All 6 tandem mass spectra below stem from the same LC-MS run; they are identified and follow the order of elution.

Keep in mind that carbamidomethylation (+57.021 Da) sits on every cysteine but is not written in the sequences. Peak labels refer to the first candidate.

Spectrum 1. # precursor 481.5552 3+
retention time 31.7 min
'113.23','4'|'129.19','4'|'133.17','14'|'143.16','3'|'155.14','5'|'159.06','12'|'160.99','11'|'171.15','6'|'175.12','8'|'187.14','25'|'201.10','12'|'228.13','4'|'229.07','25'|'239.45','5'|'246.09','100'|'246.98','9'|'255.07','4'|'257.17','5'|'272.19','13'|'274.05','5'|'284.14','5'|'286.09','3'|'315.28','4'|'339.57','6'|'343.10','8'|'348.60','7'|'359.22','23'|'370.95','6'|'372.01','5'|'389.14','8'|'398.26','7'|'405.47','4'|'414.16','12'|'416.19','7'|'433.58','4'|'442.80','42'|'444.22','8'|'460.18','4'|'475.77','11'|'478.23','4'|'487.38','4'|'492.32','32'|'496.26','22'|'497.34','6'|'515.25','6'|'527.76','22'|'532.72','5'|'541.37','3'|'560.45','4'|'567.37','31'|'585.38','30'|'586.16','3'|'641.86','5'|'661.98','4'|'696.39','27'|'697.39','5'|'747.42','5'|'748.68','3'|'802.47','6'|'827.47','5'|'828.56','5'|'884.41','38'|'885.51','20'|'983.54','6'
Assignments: a2 at 246.09, y8++ at 442.80, y8 at 884.41, y9++ at 492.32, y5 at 567.37, y11++ at 585.38, y6 at 696.39, y3 at 359.22, y4 at 496.26, y10++ at 527.76, y8 M+1 at 885.51, y2 at 272.19, y7++ at 414.16, parent-H2O+++ at 475.77, b3 at 389.14, y1 at 175.12, y6++ at 348.60, y9 at 983.54, y4 M+1 at 497.34, b2 at 274.05, y5++ at 284.14, b7 at 747.42, y6 M+1 at 697.39, y7 at 827.47, y12++ at 641.86, y4-H2O at 478.23, b4 at 460.18
Putative peptide: CIDAVGMEAHSPR
Chance of being right: 99%
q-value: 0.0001
Measured neutral mass: 1441.644 Da

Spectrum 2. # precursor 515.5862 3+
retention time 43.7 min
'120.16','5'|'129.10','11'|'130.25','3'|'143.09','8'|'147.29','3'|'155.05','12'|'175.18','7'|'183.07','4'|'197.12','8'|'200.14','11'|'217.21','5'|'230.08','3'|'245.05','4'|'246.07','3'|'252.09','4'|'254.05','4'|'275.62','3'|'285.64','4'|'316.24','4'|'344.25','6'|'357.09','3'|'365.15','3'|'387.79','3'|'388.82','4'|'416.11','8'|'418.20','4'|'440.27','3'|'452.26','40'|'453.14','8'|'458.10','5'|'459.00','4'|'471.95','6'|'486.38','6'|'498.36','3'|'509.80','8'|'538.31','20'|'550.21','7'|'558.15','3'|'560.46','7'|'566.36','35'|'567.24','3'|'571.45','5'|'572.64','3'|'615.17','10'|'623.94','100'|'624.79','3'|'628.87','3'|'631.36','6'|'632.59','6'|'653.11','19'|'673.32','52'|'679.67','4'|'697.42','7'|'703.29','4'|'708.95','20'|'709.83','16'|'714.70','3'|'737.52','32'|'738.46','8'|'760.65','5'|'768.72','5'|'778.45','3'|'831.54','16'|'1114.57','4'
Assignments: y10++ at 623.94, y11++ at 673.32, y7++ at 452.26, y9++ at 566.36, y13++ at 737.52, y12++ at 708.95, b2 at 129.10, b3 at 200.14, y10-H2O++ or y10-NH3++ at 615.17, y1 at 175.18, y2-NH3 at 344.25, y3 at 418.20
Putative peptide: AGAVDLDERAEGWR
Chance of being right: 99%
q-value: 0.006
Measured neutral mass: 1543.737 Da

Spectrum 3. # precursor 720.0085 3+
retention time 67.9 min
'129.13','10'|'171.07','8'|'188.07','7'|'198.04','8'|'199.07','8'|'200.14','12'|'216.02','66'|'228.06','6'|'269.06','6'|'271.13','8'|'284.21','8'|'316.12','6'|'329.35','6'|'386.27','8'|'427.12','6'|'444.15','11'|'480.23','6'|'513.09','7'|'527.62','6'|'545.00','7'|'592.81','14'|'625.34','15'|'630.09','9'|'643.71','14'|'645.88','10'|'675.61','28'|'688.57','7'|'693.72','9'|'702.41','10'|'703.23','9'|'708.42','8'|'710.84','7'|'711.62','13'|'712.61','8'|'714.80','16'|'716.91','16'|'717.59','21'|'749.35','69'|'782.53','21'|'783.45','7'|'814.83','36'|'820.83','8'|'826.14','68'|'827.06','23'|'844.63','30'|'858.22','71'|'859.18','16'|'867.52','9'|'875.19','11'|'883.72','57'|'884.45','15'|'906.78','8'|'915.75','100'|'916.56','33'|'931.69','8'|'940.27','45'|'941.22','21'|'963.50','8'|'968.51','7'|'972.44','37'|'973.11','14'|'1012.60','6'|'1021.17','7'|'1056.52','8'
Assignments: y15++ at 915.75, y14++ at 858.22, y12++ at 749.35, b14++ at 826.14, b2 at 216.02, y16++ at 972.44, y13++ at 814.83, y11++ at 675.61, b4 at 444.15, b2-NH3 at 199.07, b2-H2O at 198.04, b5-H2O at 513.09, a2 at 188.07, y9++ at 545.00, b3 at 329.35, b4-NH3 at 427.12
Putative peptide: TNLDSMFTCTRPLIEGM(+15.99)R
Chance of being right: 98%
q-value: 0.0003
Measured neutral mass: 2157.004 Da

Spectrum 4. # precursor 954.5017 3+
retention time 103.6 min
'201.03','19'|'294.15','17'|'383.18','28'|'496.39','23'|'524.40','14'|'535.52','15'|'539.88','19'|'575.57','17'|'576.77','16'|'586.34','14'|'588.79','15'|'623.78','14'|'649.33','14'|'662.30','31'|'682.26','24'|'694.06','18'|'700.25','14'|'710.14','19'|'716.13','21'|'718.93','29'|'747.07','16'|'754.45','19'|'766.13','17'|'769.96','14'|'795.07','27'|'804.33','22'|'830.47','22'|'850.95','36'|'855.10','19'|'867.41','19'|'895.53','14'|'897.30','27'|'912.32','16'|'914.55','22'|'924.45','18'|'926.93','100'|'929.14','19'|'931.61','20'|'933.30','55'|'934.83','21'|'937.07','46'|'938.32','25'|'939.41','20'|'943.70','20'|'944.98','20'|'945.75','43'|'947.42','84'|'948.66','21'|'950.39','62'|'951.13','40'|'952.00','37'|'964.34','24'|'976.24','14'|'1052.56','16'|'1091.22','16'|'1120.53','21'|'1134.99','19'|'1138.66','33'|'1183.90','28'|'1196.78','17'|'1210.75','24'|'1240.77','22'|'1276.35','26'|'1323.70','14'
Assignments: y23+++ at 850.95, y10 at 1138.66, b12++ at 662.30, b13++ at 718.93, b4 at 383.18, y21++ at 1183.90, b11 at 1210.75, b5 at 496.39, y7 at 867.41, y6 at 754.45, b3-H2O at 294.15, b12 at 1323.70, y4 at 524.40
Putative peptide: PTIALVDDDRNILTSVSIALETEGYR
Chance of being right: 90%
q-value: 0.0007
Measured neutral mass: 2860.483 Da

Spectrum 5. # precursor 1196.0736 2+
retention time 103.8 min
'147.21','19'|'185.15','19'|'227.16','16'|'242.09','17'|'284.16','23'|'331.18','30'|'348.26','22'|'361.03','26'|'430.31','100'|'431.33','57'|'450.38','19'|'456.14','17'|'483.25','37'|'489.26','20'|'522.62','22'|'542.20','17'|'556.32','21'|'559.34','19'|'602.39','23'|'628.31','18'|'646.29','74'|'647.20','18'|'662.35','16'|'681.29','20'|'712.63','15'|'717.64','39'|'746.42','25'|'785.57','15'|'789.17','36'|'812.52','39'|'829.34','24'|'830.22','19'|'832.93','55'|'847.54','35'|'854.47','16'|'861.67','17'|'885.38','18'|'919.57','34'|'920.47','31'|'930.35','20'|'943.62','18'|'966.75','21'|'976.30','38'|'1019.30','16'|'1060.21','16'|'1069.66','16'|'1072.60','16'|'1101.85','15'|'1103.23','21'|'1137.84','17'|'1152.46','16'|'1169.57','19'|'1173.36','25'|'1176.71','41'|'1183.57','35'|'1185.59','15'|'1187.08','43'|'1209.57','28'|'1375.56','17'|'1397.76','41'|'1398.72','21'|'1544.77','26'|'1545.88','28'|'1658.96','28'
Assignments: y3 at 430.31, y5 at 646.29, parent-H2O++ at 1187.08, y12 at 1397.76, b10-H2O at 976.30, b9 at 847.54, y8 at 919.57, y13 M+1 at 1545.88, b4 at 361.03, y13 at 1544.77, b9-H2O at 829.34, b7-H2O at 602.39, y12 M+1 at 1398.72, y4 at 559.34, y1 at 147.21, b2-H2O at 185.15, y5 M+1 at 647.20, y5-H2O at 628.31
Putative peptide: SDASGTTNIFTTYLSSVSEPWK
Chance of being right: 90%
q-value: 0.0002
Measured neutral mass: 2390.133 Da

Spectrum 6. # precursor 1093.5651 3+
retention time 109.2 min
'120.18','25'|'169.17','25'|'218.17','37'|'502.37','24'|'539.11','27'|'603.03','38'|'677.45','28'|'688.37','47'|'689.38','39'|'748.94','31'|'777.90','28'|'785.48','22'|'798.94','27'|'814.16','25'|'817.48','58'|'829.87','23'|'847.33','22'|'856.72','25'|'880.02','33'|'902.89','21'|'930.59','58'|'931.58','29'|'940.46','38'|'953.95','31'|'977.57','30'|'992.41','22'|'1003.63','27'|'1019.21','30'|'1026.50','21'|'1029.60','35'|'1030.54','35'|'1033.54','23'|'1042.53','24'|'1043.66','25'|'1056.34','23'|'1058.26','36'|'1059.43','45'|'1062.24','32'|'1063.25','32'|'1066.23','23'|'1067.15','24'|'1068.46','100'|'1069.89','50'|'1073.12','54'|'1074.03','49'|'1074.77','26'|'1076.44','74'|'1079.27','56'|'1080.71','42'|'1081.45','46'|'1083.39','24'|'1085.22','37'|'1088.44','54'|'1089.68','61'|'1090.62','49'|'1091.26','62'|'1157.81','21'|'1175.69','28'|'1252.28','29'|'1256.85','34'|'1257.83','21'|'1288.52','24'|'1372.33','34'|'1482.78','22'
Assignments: y9 at 930.59, y8 at 817.48, y7 at 688.37, b10++ at 603.03, y2 at 218.17, y10 at 1029.60, y12 at 1256.85, y9 M+1 at 931.58, b5 at 677.45, Imm-F at 120.18, y5 at 502.37, b12 at 1482.78, y12 M+1 at 1257.83, y11 at 1157.81
Putative peptide: ERPFFGELVEFMTSGPVVVQVLEGENAVAK
Chance of being right: 90%
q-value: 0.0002
Measured neutral mass: 3277.673 Da

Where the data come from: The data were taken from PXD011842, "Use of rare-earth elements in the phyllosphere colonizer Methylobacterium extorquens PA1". Material from Methylorubrum extorquens PA1 was analysed. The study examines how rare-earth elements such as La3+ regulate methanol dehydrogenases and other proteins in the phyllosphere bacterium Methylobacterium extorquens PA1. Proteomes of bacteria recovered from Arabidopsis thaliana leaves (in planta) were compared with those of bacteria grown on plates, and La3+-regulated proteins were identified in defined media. Sample conditions: strain: PA1; material: bacterial cells; setting: in planta (Arabidopsis thaliana phyllosphere). Digestion of the proteins employed trypsin. Fragmentation was carried out by HCD, with Orbitrap Fusion as the instrument. Fragment masses are of low resolution, good to about 0.5 m/z.